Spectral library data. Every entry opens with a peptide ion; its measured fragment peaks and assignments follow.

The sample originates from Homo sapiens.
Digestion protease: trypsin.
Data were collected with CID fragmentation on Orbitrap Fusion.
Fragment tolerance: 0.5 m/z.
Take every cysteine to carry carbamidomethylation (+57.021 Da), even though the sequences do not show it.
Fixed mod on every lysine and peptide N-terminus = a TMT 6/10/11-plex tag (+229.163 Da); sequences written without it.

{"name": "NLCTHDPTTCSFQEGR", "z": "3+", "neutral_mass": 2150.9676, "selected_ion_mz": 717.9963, "productMz": [253.11,344.27,414.48,419.54,428.40,449.95,457.30,476.97,485.99,526.32,576.00,585.36,592.06,617.39,618.47,627.14,636.35,649.45,672.77,674.35,680.29,683.60,686.48,688.18,690.34,691.31,696.24,697.58,700.37,701.39,703.51,706.32,707.22,708.73,709.82,750.07,778.25,779.33,855.27,856.32,883.15,884.28,891.26,892.25,960.79,961.72,970.21,971.38,984.13,985.36,1020.43,1105.25,1148.33,1165.21,1182.19,1183.25,1184.36,1206.34,1277.36,1278.36,1279.42,1280.44,1297.30,1298.35], "y": [0.027,0.028,0.134,0.032,0.085,0.062,0.038,0.039,1.000,0.031,0.057,0.056,0.206,0.177,0.035,0.053,0.035,0.032,0.039,0.062,0.037,0.034,0.123,0.030,0.046,0.027,0.055,0.061,0.096,0.033,0.051,0.082,0.041,0.079,0.064,0.037,0.050,0.045,0.052,0.030,0.086,0.057,0.048,0.046,0.090,0.037,0.170,0.127,0.081,0.080,0.030,0.036,0.027,0.028,0.329,0.265,0.054,0.030,0.056,0.049,0.039,0.042,0.054,0.042], "label": ["","","","","b5²⁺","","","","b6²⁺","","","","y10²⁺","b3","b3 13C","","","","","","","","","","","","","","","","","b10-H2O²⁺","","","","","","","b5","b5 13C","y7","y7 13C","","","b14²⁺","","b6","b6 13C","y8","","","","","","y10","y10 13C","","","","","","","y11","y11 13C"]}
Match probability: 0.99